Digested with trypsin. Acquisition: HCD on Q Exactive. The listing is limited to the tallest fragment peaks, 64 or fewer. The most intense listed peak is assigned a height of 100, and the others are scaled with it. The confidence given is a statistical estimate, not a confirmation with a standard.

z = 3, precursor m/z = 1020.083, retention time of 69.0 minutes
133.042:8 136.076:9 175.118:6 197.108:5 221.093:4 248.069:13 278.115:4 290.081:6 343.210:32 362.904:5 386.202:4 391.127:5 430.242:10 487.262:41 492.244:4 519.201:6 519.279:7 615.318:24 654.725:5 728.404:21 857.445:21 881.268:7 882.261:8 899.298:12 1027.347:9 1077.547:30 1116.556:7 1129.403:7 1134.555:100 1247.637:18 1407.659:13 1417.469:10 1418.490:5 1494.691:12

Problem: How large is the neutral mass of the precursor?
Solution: 3057.227 Da. Working: subtract the proton mass 1.00728 from the m/z, then multiply by 3.

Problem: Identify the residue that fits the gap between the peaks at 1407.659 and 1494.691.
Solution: The match is serine (S): gap 87.032, residue mass 87.032.

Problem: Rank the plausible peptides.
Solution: C(cam)SSDGDNYGATC(cam)EFSC(cam)IGGYELQGSPAR
P(correct): 99%
Other candidates: none

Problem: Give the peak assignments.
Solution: 133.042 (a1+); 136.076 (immonium Y); 175.118 (y1+); 221.093 (YG internal); 248.069 (b2+); 278.115 (NY internal); 290.081 (C(cam)E internal); 343.210 (y3+); 386.202 (LQGS internal); 391.127 (TC(cam)E internal); 430.242 (y4+); 487.262 (y5+); 615.318 (y6+); 728.404 (y7+); 857.445 (y8+); 881.268 (b8-H2O+); 882.261 (b8-NH3+); 899.298 (b8+); 1027.347 (b10+); 1077.547 (y10+); 1116.556 (y11-H2O+); 1134.555 (y11+); 1247.637 (y12+); 1407.659 (y13+); 1417.469 (b13+); 1494.691 (y14+)

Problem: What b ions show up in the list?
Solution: b2, b8, b10 and b13.

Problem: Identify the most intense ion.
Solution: At m/z 1134.555 the ion is y11+, which denotes the last 11 residues (GGYELQGSPAR), charge 1+.

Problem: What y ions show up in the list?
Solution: y1, y3, y4, y5, y6, y7, y8, y10, y11, y12, y13 and y14.

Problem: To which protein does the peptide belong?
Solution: Sushi-repeat-containing protein SRPX (Srpx, Q9R0M3), residues 275 to 302.